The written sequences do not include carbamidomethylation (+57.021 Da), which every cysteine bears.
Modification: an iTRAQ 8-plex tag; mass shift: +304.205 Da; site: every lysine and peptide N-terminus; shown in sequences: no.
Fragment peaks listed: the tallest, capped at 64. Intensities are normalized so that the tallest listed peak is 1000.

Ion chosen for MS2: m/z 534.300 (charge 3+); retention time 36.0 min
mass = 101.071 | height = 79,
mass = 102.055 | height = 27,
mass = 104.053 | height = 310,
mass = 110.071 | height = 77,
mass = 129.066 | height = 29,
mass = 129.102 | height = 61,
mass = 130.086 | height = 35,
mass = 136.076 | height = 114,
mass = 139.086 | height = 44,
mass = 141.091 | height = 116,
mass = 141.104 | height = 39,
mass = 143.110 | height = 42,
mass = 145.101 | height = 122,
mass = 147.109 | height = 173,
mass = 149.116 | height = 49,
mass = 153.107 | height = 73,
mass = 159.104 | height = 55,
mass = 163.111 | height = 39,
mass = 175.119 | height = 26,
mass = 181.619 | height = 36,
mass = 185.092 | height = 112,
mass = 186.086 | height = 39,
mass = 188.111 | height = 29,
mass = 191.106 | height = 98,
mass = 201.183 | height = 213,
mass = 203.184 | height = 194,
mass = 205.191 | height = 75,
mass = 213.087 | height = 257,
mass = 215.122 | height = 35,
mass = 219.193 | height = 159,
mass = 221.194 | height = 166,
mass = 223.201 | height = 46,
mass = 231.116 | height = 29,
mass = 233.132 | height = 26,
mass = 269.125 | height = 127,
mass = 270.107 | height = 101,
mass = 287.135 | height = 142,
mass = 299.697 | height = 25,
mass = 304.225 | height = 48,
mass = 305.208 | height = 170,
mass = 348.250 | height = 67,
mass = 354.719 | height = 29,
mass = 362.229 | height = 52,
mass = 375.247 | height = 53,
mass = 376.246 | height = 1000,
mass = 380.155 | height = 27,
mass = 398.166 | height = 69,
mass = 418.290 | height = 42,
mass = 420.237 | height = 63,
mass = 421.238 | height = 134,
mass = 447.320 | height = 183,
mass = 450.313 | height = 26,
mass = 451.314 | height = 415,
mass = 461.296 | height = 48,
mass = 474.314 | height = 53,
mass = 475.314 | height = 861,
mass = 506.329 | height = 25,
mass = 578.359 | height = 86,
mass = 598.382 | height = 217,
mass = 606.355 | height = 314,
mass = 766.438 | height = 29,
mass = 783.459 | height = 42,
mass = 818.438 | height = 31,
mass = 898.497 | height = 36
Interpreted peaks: 451.314: y1; 598.382: y2; 299.697: y2²⁺; 783.459: y4; 898.497: y5; 376.246: b1; 475.314: b2; 606.355: b3; 818.438: b5; 766.438: y4-NH3; 348.250: a1; 447.320: a2; 578.359: a3; 185.092: internal PD-CO; 186.086: internal GQ; 213.087: internal PD; 231.116: internal VM; 270.107: internal PDG; 398.166: internal PDGQ; 101.071: immonium Q; 104.053: immonium M; 305.208: whole tag
Hits:
1. AVMPDGQFK (prob. 0.99)
Modified residues: only the fixed ones; Chemical formula: C58[13C]14H117N17[15N]2O19S; Bond coverage: 7 of 8

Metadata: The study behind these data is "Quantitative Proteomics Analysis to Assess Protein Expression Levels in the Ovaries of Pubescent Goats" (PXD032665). Taxonomy: Capra hircus. Experimental condition: strain: Anhui white goat; material: ovary; itraq mix: prepubertal and pubertal ovaries. The peptides come from proteins digested with trypsin. Instrument used: Q Exactive HF.